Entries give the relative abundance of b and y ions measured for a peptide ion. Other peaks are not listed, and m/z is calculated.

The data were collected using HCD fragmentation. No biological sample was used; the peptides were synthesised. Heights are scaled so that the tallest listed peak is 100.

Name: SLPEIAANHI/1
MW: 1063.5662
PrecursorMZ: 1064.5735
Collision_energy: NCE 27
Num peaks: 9
269.1608 45 y2
383.2037 63 y3
454.2408 43 y4
525.2780 61 y5
638.3621 38 y6
682.3770 15 b7
796.4199 18 b8
864.4574 100 y8
933.4789 81 b9

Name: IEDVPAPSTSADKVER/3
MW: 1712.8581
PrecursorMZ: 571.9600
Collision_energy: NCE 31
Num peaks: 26
175.1190 3 y1
243.1339 18 b2
304.1616 1 y2
358.1609 39 b3
359.1981 1 y6++
402.7141 1 y7++
403.2299 1 y3
453.2380 3 y8++
457.2293 3 b4
496.7540 3 y9++
531.3250 5 y4
545.2804 100 y10++
580.7990 14 y11++
625.3192 1 b6
629.3253 67 y12++
646.3519 2 y5
678.8595 7 y13++
717.3890 3 y6
736.3730 5 y14++
800.8943 3 y15++
804.4210 5 y7
905.4687 5 y8
992.5007 6 y9
1089.5535 25 y10
1160.5906 4 y11
1257.6433 4 y12

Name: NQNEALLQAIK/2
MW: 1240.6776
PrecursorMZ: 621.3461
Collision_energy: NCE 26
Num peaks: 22
147.1128 19 y1
243.1088 63 b2
260.1969 8 y2
331.2340 18 y3
357.1517 9 b3
443.2738 1 y8++
459.2926 23 y4
486.1943 14 b4
500.2953 1 y9++
557.2314 6 b5
564.3246 9 y10++
572.3766 37 y5
670.3155 5 b6
685.4607 28 y6
756.4978 47 y7
783.3995 4 b7
885.5404 30 y8
911.4581 2 b8
982.4952 1 b9
999.5833 100 y9
1095.5793 3 b10
1127.6418 1 y10

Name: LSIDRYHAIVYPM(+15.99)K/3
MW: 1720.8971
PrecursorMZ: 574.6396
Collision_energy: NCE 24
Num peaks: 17
147.1128 25 y1
201.1234 44 b2
391.2010 36 y3
429.2344 39 b4
443.2325 54 b7++
478.7511 100 b8++
535.2931 54 b9++
554.2643 25 y4
569.2917 94 y9++
584.8273 35 b10++
647.3423 26 y10++
653.3327 59 y5
666.3589 30 b11++
761.3978 59 y12++
766.4167 32 y6
804.9138 40 y13++
837.4539 19 y7

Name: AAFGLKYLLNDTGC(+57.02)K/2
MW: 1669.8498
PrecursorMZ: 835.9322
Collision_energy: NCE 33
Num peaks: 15
147.1128 86 y1
307.1435 45 y2
347.1714 100 b4
364.1649 78 y3
460.2554 50 b5
465.2126 100 y4
580.2396 37 y5
606.3081 34 y10++
694.2825 60 y6
751.4138 38 b7
764.8951 31 y13++
807.3665 45 y7
920.4506 78 y8
1083.5139 93 y9
1211.6089 63 y10

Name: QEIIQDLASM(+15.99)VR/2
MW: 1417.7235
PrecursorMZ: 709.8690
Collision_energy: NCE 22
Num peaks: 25
175.1190 15 y1
258.1085 48 b2
274.1874 15 y2
371.1925 60 b3
421.2228 15 y3
468.2344 17 y8++
484.2766 30 b4
508.2548 67 y4
524.7764 25 y9++
579.2919 65 y5
581.3184 9 y10++
612.3351 11 b5
645.8397 2 y11++
692.3760 49 y6
727.3621 12 b6
807.4029 76 y7
840.4462 9 b7
911.4833 10 b8
935.4615 100 y8
998.5153 2 b9
1048.5455 57 y9
1145.5507 2 b10
1161.6296 30 y10
1244.6191 4 b11
1290.6722 1 y11